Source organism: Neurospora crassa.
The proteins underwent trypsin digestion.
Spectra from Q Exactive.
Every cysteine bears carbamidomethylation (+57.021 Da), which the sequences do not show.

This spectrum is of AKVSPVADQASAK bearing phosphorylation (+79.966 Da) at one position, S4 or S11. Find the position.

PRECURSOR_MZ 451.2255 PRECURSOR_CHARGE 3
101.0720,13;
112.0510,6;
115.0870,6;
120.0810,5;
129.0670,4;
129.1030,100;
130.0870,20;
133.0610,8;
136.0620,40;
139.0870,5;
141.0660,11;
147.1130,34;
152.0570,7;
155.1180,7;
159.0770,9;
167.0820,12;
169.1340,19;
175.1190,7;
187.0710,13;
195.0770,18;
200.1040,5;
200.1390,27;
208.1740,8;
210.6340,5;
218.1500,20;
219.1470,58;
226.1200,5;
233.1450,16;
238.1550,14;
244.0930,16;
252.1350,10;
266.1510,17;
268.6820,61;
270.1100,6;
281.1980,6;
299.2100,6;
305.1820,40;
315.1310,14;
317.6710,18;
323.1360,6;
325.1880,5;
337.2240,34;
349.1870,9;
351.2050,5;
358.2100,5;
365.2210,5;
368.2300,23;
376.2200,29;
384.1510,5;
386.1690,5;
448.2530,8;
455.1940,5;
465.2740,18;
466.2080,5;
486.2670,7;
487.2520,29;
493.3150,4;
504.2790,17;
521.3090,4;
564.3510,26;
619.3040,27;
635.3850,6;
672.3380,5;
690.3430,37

The modification must be on S4, not on S11, to fit y3 at 305.1820, y4 at 376.2200 and y7 at 690.3430. Localized to S4: AKVS[+79.9663]PVADQASAK.

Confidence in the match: 99%
Labelled peaks:
  101.07 imm Q
  129.10 y1-H2O
  130.09 y1-NH3
  147.11 y1
  200.14 b2
  218.15 y2
  233.15 b5-H3PO4++
  281.20 b3-H2O
  299.21 b3
  305.18 y3
  315.13 int ADQ
  358.21 y4-H2O
  368.23 b4-H3PO4
  376.22 y4
  386.17 int ADQA
  466.21 b4
  486.27 y5-H2O
  487.25 y5-NH3
  504.28 y5
  564.35 b6-H3PO4
  619.30 y6
  635.39 b7-H3PO4
  672.34 y7-H2O
  690.34 y7